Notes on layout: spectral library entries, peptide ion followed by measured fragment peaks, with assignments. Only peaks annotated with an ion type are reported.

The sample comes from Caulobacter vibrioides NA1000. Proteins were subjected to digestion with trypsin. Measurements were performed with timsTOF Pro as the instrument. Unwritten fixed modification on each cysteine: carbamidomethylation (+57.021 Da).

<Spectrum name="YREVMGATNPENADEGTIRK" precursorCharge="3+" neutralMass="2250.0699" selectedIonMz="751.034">
<Mz>341.146 527.209 548.281 551.260 560.263 574.367 606.298 679.325 703.411 717.330 736.345 779.388 807.381 818.437 880.433 889.476 890.420 908.431 994.479 1003.518 1004.464 1022.473 1132.559 1211.593 1212.594 1220.570 1229.613 1231.545 1248.568 1326.636 1343.653 1433.647 2104.979 2251.083</Mz>
<I>2 2 2 1 1 5 3 3 7 1 3 3 7 6 1 3 4 2 2 12 4 20 2 5 6 1 25 2 2 1 3 3 1 100</I>
<annotation>"int NPE" "int PENAD" "b4" "b10-H2O^2" "b10^2" "y5" "y11-H2O^2" "b5" "y6" "b13^2" "b6" "a7" "b7" "y7" "a8" "y8" "b8-H2O" "b8" "a9" "y9" "b9-H2O" "b9" "y10" "y11-H2O" "y11-NH3" "a11" "y11" "b11-NH3" "b11" "y12-NH3" "y12" "b13" "b19" "prec"</annotation>
</Spectrum>
Certainty: 99%

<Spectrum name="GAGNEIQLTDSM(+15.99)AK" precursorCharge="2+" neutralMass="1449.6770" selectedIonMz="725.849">
<Mz>283.108 300.125 365.185 411.167 412.149 429.176 452.216 514.260 525.234 542.249 567.243 653.289 668.292 716.841 717.336 781.376 845.433 884.452 892.412 909.427 1022.510 1134.538</Mz>
<I>19 11 14 23 34 30 16 31 22 26 37 17 67 13 46 79 18 16 28 100 85 9</I>
<annotation>"b4-NH3" "b4" "y3" "b5-H2O" "b5-NH3" "b5" "y4" "a6" "b6-NH3" "b6" "y5" "b7-NH3" "y6" "prec-H2O^2" "prec-NH3^2" "y7" "y8-CH4SO" "b9" "y8-NH3" "y8" "y9" "y10-NH3"</annotation>
</Spectrum>
Certainty: 99%